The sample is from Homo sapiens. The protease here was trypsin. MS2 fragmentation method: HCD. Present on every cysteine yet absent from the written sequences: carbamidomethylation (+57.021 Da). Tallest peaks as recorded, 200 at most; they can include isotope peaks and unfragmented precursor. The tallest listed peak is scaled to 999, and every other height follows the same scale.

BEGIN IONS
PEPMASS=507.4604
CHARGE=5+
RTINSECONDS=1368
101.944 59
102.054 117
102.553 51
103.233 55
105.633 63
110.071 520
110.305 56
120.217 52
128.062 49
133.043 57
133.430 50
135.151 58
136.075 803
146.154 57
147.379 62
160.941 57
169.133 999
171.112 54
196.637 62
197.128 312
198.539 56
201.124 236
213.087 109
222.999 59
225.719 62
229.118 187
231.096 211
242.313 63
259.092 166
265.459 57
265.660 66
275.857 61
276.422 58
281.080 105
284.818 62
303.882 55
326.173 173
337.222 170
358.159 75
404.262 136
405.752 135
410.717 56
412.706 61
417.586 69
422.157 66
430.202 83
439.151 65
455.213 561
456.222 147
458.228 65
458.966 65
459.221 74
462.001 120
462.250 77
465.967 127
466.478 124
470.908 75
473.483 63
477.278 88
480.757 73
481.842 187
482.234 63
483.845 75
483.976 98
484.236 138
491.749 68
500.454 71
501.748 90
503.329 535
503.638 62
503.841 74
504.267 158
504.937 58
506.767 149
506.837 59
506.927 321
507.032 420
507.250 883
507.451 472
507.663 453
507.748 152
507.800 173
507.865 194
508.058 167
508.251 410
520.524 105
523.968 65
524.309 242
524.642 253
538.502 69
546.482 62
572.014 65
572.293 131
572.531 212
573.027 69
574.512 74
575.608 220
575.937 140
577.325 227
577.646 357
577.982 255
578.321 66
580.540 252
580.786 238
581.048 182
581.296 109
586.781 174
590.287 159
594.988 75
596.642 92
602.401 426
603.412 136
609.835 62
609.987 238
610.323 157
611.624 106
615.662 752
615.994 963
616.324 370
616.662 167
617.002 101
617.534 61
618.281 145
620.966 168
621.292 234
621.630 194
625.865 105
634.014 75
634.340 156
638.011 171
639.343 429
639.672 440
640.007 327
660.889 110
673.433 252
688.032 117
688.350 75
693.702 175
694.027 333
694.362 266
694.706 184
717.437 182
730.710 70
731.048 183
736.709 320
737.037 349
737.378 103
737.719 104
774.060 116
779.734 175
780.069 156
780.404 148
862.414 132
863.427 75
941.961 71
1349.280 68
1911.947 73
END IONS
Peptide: PVEEYANCHLARAPN[+0.9840]HAVVTRK
Probability correct: 80%
Also possible: PVEEYAN[+0.9840]CHLARAPNHAVVTRK, probability 20%
Same sequence; the site is what is uncertain.
Protein's organism: Homo sapiens
Precursor neutral mass: 2532.266 Da
Assignments under the best match: 169.13 -> a2; 615.99 -> y16³⁺ isotope; 136.08 -> imm(Y); 615.66 -> y16³⁺; 455.21 -> b4; 503.33 -> y4; 110.07 -> imm(H); 639.67 -> y17³⁺ isotope; 639.34 -> y17³⁺; 602.40 -> y5; 616.32 -> y16³⁺ 2nd isotope; 577.65 -> y15³⁺; 737.04 -> y19³⁺ isotope; 640.01 -> y17³⁺ 2nd isotope; 736.71 -> y19³⁺; 197.13 -> b2; 577.98 -> y15³⁺ isotope; 524.64 -> y14³⁺ isotope; 673.43 -> y6; 524.31 -> y14³⁺; 201.12 -> internal VT; 231.10 -> internal EE-CO; 229.12 -> internal VE; 693.70 -> y18³⁺; 779.73 -> y20³⁺; 326.17 -> b3; 337.22 -> y6²⁺; 620.97 -> b16³⁺; 616.66 -> y16³⁺ 3rd isotope; 259.09 -> internal EE; 590.29 -> a5; 780.07 -> y20³⁺ isotope; 780.40 -> y20³⁺ 2nd isotope; 618.28 -> b5; 404.26 -> y3; 405.75 -> y7²⁺; 862.41 -> b15²⁺; 102.05 -> imm(E); 660.89 -> y12²⁺; 213.09 -> internal PN[+0.9840]; 737.72 -> y19³⁺ 3rd isotope; 737.38 -> y19³⁺ 2nd isotope; 358.16 -> internal VEE; 578.32 -> y15³⁺ 2nd isotope; 422.16 -> internal EEY; 133.04 -> imm(C(cam)); 171.11 -> internal AV